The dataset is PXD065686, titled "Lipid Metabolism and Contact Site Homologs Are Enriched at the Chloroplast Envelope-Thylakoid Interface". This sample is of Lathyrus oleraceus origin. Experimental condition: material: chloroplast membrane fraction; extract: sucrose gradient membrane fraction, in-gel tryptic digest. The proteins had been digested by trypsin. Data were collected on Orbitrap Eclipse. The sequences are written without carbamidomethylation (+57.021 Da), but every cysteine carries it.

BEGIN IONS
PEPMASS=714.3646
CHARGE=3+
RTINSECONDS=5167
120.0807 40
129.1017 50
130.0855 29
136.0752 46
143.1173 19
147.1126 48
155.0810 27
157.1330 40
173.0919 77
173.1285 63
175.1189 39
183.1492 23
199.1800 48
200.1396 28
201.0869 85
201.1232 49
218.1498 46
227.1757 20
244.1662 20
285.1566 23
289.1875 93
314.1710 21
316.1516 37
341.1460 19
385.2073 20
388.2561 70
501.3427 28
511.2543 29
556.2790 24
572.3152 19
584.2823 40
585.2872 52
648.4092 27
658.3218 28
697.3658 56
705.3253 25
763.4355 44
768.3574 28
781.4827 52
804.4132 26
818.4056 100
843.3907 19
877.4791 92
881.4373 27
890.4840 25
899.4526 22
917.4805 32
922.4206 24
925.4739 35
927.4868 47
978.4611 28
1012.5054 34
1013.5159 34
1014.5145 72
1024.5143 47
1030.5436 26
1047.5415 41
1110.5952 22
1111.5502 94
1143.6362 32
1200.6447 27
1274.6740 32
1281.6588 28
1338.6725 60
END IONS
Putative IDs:
#1 AELSTTSIGGLSM[Oxidation]NDFIVAAK	high, 99%
Mods: oxidation on M13
Theoretical neutral mass: 2140.0722 Da
Intensity explained: 49%
Bonds covered: 14 of 20
Protein match: 4a-hydroxytetrahydrobiopterin dehydratase (KIW84_061359, A0A9D4W4U8)
Neutral mass: 2140.072 Da
Residues whose order the peaks leave open: A1-E2, S4-I8, G10-L11
Fragment ions: 120.0807: Imm-F; 129.1017: y1-H2O; 130.0855: y1-NH3; 147.1126: y1; 173.0919: a2; 200.1396: y2-H2O; 201.0869: b2; 201.1232: y2-NH3; 218.1498: y2; 289.1875: y3; 314.1710: b3; 388.2561: y4; 501.3427: y5; 556.2790: y10++; 585.2872: b6-H2O; 648.4092: y6; 763.4355: y7; 877.4791: y8; 899.4526: b10-H2O; 1024.5143: y9; 1030.5436: b11; 1047.5415: y10-CH4SO; 1111.5502: y10; 1274.6740: y13-CH4SO; 1281.6588: y12; 1338.6725: y13